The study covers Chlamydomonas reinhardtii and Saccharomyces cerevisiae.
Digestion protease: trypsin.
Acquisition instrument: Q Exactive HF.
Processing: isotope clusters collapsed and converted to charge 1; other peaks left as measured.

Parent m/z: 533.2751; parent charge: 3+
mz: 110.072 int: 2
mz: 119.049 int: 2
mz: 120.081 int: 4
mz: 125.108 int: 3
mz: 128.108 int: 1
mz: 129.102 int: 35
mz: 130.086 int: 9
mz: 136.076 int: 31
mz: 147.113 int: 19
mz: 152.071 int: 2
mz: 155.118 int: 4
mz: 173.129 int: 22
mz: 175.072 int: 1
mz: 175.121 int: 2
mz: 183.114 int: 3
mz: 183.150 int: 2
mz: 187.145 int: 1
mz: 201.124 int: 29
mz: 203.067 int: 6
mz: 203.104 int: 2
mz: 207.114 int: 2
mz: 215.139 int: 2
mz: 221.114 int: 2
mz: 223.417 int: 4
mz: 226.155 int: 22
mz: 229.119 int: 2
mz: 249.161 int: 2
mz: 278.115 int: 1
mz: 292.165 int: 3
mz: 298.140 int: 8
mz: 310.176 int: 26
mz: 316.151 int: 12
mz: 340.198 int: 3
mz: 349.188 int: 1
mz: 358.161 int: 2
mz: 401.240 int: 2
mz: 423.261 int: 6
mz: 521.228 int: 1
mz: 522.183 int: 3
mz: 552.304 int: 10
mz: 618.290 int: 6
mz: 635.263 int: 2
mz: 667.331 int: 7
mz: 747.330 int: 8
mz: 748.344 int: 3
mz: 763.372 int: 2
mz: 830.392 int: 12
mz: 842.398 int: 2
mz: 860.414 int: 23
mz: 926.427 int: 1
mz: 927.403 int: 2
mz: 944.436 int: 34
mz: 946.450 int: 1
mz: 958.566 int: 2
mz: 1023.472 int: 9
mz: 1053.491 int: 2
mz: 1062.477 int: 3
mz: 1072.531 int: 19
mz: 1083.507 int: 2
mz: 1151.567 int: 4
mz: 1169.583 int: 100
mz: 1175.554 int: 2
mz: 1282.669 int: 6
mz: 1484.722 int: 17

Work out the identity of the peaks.
mz,ion
147.113,y1+ +K
310.176,y2+ +Y
423.261,y3+ +I
552.304,y4+ +E
667.331,y5+ +D
830.392,y6+ +Y
944.436,y7+ +N
1072.531,y8+ +K
1169.583,y9+ +P
1282.669,y10+ +I
1484.722,y12+ +SD
201.124,b2+ +LS
316.151,b3+ +D
1175.554,b10+
129.102,y1-H2O+
130.086,y1-NH3+
292.165,y2-H2O+
926.427,y7-H2O+
927.403,y7-NH3+
1151.567,y9-H2O+
183.114,b2-H2O+
298.140,b3-H2O+
173.129,a2+
175.072,int. SD-CO
203.067,int. SD
226.155,int. PK
229.119,int. DI
278.115,int. NY
340.198,int. PKN
358.161,int. DEI
521.228,int. YDEI
522.183,int. NYDE
618.290,int. PKNYD
747.330,int. PKNYDE
136.076,Y immonium

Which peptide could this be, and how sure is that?
* LSDIPKNYDEIYK: confident, 99%